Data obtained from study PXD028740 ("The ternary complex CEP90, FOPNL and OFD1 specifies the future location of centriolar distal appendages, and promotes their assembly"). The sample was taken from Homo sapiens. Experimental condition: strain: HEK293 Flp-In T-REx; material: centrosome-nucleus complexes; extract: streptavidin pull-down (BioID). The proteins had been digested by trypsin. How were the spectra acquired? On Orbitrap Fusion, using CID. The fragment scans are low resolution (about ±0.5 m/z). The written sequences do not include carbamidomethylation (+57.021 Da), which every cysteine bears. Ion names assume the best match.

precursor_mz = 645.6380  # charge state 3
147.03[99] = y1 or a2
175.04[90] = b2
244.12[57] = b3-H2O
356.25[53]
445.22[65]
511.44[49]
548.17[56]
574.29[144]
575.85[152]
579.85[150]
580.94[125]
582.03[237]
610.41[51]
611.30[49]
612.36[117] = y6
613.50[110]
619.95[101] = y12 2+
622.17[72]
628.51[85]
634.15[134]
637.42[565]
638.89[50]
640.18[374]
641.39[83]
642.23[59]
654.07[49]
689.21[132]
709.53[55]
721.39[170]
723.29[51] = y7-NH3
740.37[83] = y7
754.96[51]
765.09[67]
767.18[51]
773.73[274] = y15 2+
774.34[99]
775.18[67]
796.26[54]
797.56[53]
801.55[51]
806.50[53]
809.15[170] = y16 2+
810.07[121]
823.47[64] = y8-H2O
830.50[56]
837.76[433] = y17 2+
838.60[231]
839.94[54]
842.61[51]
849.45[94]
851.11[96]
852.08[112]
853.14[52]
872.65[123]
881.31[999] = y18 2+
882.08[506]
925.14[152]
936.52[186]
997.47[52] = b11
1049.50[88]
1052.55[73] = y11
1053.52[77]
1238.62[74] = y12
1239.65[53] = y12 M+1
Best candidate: SSSGAGLHWGGPTQSSAYGK, probability 99%
PTMs: none; Formula: C83H123N25O29; Precursor error: +0.2 ppm; Bonds covered: 9 of 19; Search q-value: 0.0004; Protein's organism: Homo sapiens; Observed mass: 1933.892 Da; Specificity: one end was not made by the enzyme